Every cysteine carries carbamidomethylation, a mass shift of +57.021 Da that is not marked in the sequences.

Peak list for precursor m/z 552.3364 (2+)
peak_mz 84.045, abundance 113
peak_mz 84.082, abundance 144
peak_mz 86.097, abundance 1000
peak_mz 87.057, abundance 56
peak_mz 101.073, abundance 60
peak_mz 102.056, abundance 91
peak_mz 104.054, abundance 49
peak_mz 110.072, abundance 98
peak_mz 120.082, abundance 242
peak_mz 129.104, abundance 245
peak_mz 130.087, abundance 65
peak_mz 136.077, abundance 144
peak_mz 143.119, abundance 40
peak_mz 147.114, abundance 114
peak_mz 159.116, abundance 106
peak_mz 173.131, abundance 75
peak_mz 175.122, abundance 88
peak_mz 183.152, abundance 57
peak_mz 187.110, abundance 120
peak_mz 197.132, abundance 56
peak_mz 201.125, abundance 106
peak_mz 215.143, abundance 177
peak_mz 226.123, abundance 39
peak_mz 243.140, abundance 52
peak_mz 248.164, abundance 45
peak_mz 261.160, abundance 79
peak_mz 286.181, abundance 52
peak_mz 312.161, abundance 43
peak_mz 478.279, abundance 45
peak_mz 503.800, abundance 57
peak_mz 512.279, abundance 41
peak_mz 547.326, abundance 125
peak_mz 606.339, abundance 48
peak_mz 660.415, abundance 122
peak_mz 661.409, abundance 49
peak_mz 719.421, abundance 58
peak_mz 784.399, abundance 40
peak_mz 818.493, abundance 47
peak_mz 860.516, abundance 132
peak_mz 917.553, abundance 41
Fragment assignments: 147.114 y(1); 606.339 y(6); 719.421 y(7); 818.493 y(8); 917.553 y(9); 187.110 b(2); 286.181 b(3); 129.104 y(1)-H2O; 130.087 y(1)-NH3; 201.125 y(2)-NH3; 159.116 a(2); 84.082 imm K-NH3; 86.097 imm L/I; 104.054 imm M
Proposed sequence: SVVVLMGSLAK (very strong)
PTMs: none | Share of listed intensity explained: 50% | Backbone bonds with an ion: 5 of 10 | Precursor neutral mass: 1102.658 Da | Specificity: one end was not made by the enzyme | Stretches of unproven order: S1-V2, M6-A10

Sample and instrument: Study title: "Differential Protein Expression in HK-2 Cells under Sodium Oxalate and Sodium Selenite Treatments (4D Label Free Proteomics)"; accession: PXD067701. The biological source of the sample is Homo sapiens. The sample: strain: HK-2; material: cells. The digestion used trypsin. Which instrument and fragmentation? Q Exactive and HCD.